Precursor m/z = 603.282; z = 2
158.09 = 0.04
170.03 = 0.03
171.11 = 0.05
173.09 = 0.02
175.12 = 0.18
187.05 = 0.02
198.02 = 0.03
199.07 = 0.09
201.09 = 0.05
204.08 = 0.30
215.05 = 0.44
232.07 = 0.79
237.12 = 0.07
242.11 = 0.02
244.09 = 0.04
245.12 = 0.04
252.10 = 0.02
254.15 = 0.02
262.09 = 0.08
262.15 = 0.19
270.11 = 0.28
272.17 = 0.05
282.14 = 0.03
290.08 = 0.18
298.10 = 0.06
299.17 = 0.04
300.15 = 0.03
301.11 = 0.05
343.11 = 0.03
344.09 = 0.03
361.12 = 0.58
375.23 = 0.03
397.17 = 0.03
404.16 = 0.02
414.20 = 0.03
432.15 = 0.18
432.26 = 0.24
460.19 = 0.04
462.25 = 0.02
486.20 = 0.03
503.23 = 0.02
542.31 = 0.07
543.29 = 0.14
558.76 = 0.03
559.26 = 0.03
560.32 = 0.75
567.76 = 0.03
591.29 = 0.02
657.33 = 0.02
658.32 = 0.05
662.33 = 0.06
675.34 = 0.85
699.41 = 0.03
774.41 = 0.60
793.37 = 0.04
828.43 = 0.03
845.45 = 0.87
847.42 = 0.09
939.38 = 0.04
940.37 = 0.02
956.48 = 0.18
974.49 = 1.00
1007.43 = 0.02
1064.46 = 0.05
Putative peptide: AC(cam)EAVDQGLSR
Match confidence: 99%
Modified residues: carbamidomethylation on C2
Molecular formula: C47H80N16O19S
Monoisotopic mass: 1204.5506 Da
Intensity explained: 82%
Cleavages seen: 10 of 10
Source protein: 2,3-bisphosphoglycerate-independent phosphoglycerate mutase (gpmI, Q5LLW1)
Observed mass: 1204.549 Da
Order taken from the database: none
Annotated peaks: 158.09: y1-NH3, 171.11: int(AV), 173.09: int(EA-CO), 175.12: y1, 201.09: int(EA), 204.08: a2, 232.07: b2, 244.09: int(DQ), 245.12: y2-NH3, 262.09: int(C(cam)E-CO), 262.15: y2, 282.14: int(EAV-H2O), 290.08: int(C(cam)E), 299.17: int(QGL), 300.15: int(EAV), 301.11: int(DQG), 343.11: b3-H2O, 361.12: b3, 375.23: y3, 404.16: a4, 414.20: int(AVDQ), 432.15: b4, 432.26: y4, 460.19: int(C(cam)EAV), 542.31: y5-H2O, 543.29: y5-NH3, 558.76: y10-H2O++, 559.26: y10-H2O++ isotope, 560.32: y5, 567.76: y10++, 657.33: y6-H2O, 658.32: y6-NH3, 675.34: y6, 774.41: y7, 845.45: y8, 956.48: y9-H2O, 974.49: y9
Probable co-eluting peptide: AAGC(cam)GQAEWTR, charge 2, m/z 603.77; its peaks: 462.25: y3, 591.29: y4, 662.33: y5, 1064.46: y9

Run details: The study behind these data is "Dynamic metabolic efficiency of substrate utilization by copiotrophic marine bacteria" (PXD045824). The study's record names Alteromonas macleodii and Ruegeria pomeroyi DSS-3. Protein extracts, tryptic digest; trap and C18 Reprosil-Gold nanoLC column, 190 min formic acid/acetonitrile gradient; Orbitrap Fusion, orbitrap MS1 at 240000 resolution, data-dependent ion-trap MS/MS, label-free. The sample: strain: DSS-3; material: cells; medium: glucose + acetate. Protease: trypsin. The measurements were made on Orbitrap Fusion.